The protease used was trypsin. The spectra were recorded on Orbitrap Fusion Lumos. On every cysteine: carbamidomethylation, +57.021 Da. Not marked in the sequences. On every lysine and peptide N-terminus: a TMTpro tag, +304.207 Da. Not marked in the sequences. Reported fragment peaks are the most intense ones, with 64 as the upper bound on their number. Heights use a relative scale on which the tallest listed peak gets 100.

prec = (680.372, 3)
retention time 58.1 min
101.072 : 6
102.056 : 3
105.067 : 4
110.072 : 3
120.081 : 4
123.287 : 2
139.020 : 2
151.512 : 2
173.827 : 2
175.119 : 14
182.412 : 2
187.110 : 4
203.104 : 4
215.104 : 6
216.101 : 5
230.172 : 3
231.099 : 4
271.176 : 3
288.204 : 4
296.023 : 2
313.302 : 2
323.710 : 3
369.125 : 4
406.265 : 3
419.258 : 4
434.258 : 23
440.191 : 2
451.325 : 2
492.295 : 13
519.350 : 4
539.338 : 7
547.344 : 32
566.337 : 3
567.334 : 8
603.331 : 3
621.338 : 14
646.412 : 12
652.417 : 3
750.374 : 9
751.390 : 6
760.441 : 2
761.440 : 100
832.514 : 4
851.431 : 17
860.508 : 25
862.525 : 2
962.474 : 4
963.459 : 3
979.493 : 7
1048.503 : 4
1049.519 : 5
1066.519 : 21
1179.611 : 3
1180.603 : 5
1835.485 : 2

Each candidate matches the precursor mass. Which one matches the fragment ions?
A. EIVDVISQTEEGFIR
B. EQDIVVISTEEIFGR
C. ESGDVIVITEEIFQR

Result: A, EIVDVISQTEEGFIR. Matched fragment ions of the b and y series: 14 for A, 6 for B and 2 for C.

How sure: 0.99
Ions assigned: {"175.119": "y1 +R", "288.204": "y2 +I", "492.295": "y4 +GF", "621.338": "y5 +E", "750.374": "y6 +E", "851.431": "y7 +T", "979.493": "y8 +Q", "1066.519": "y9 +S", "1179.611": "y10 +I", "434.258": "b1 +E", "547.344": "b2 +I", "646.412": "b3 +V", "761.440": "b4 +D", "860.508": "b5 +V", "271.176": "y2-NH3", "603.331": "y5-H2O", "1048.503": "y9-H2O", "406.265": "a1", "519.350": "a2", "832.514": "a5", "187.110": "internal VD-CO", "203.104": "internal TE-CO", "215.104": "internal VD", "216.101": "internal SQ", "231.099": "internal TE", "101.072": "Q immonium", "102.056": "E immonium", "120.081": "F immonium"}